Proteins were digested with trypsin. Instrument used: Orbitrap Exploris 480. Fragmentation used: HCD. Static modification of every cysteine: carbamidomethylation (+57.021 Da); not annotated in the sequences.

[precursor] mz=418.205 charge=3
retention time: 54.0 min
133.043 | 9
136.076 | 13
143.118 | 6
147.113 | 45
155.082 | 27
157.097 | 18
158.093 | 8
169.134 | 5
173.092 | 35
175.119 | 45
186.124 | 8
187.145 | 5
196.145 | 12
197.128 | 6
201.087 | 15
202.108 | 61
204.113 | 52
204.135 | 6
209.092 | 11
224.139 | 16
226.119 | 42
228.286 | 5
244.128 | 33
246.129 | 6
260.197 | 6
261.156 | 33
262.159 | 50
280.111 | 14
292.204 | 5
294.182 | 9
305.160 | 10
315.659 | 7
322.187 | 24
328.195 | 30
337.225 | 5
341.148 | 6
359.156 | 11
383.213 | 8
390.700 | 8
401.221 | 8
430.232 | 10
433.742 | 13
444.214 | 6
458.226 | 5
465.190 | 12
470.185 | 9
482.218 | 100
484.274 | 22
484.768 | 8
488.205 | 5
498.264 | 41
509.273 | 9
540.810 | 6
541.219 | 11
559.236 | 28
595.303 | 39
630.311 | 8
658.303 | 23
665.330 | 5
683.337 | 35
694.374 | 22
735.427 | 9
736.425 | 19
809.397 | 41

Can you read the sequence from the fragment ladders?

From precursor m/z 418.205 and charge 3+, the neutral mass comes to 1251.593 Da.

The y-ion series, read from the C-terminus, with a start of 19.018 (water plus a proton):
y1 175.119: +156.101 = R
y2 322.187: +147.068 = F
y3 482.218: +160.031 = C(+57.02)
y4 595.303: +113.085 = L/I
y5 694.374: +99.071 = V
y6 809.397: +115.023 = D
Delta (MH+ - last y): 443.20 = unidentified residues

Start at 1.007 (a proton) and follow the b series from the N-terminus:
b2 201.087: +200.080 = possibly A + E (order not shown)
b4 444.214: +243.127 = possibly D + K, or R + S (order not shown)
b5 559.236: +115.022 = D
b6 658.303: +99.067 = V

Sequence with mass gaps: (200.080 Da)(243.127 Da)DVLCFR. Each L may be isoleucine.

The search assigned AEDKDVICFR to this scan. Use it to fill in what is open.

AE weighs 200.080, for the gap of 200.080.
DK weighs 243.122, for the gap of 243.127.
Calculated mass 1251.592 Da; observed 1251.593 Da.

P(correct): 0.99
Peak assignments: {"133.04": "imm(C(cam))", "158.09": "y1-NH3", "173.09": "a2", "175.12": "y1", "201.09": "b2", "305.16": "y2-NH3", "322.19": "y2", "359.16": "int DKD", "444.21": "b4", "458.23": "int DKDV", "465.19": "y3-NH3", "482.22": "y3", "559.24": "b5", "595.30": "y4", "630.31": "a6", "658.30": "b6", "694.37": "y5", "809.40": "y6"}